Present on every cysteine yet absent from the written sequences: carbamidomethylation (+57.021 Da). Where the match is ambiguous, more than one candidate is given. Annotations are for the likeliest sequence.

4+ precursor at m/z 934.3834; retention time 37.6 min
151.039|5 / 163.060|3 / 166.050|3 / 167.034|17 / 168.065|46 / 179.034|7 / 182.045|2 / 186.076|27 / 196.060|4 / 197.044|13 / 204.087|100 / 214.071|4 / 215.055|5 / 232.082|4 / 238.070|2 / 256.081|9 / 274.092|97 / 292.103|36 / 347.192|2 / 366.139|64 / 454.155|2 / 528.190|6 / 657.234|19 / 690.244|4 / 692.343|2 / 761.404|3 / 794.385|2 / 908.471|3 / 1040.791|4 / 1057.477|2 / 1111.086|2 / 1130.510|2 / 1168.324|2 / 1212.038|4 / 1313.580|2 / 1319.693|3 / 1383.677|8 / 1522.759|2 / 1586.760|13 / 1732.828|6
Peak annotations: 168.065 HexNAc-2H2O | 186.076 HexNAc-H2O | 204.087 HexNAc | 274.092 NeuAc-H2O | 292.103 NeuAc | 347.192 y3 | 366.139 HexHexNAc | 528.190 Hex2HexNAc | 657.234 HexHexNAcNeuAc | 692.343 Y0++ | 761.404 y7 | 908.471 y8 | 1057.477 Y4++ | 1383.677 Y0 | 1586.760 Y1 | 1732.828 Y1+Fuc
Match: N[Glycan:HexNAc4Hex5Fuc1NeuAc2]M[Oxidation]TLFSDLVAEK
Assignment confidence: probable
Chemical formula: C150H244N20O86S; Calculated mass: 3733.5055 Da; Cleavages seen: 3 of 11; Precursor neutral mass: 3733.504 Da; Residues the ladder does not order: N1-L4, S6-V9, A10-K12

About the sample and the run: Proteolysis was carried out with trypsin. Fragmentation method: HCD.